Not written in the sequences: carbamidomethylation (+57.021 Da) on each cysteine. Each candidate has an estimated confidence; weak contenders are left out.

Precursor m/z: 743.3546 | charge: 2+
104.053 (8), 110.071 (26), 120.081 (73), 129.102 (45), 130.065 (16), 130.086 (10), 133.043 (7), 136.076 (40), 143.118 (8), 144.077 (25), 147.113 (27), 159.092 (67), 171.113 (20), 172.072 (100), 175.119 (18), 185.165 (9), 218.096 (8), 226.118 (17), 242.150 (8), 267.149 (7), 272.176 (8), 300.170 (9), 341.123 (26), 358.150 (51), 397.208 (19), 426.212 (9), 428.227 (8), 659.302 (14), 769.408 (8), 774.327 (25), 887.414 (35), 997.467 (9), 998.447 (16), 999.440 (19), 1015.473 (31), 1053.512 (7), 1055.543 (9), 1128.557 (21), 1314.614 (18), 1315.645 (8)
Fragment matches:
  147.11 y1 +K
  397.21 y3 +SY
  659.30 y5 +FD
  774.33 y6 +D
  887.41 y7 +L
  1015.47 y8 +Q
  1128.56 y9 +L
  172.07 b1 +[Carbamyl]-Q
  358.15 b2 +W
  129.10 y1-H2O
  130.09 y1-NH3
  997.47 y8-H2O
  998.45 y8-NH3
  341.12 b2-NH3
  144.08 a1
  242.15 internal LQ
  272.18 internal WL-CO
  300.17 internal WL
  428.23 internal WLQ
  120.08 immonium F
  136.08 immonium Y
  159.09 immonium W
Likeliest peptide: [Carbamyl]-QWLQLDFDSYK
Conf.: 90%
Mods: carbamylation on the N-terminus
Monoisotopic mass: 1484.6936 Da
Mass error: +0.7 ppm
Intensity explained: 75%
Bonds covered: 8 of 10
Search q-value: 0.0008
From protein: Uncharacterized protein (NEMVEDRAFT_v1g247592, A7SV43)
Location: 1023-1033
Precursor neutral mass: 1484.695 Da

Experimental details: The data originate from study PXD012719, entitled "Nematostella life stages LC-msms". Origin (species): Nematostella vectensis. The protease here was trypsin. The measurements were made on Q Exactive. Fragments with a clear isotope pattern were recalculated as singly charged ions.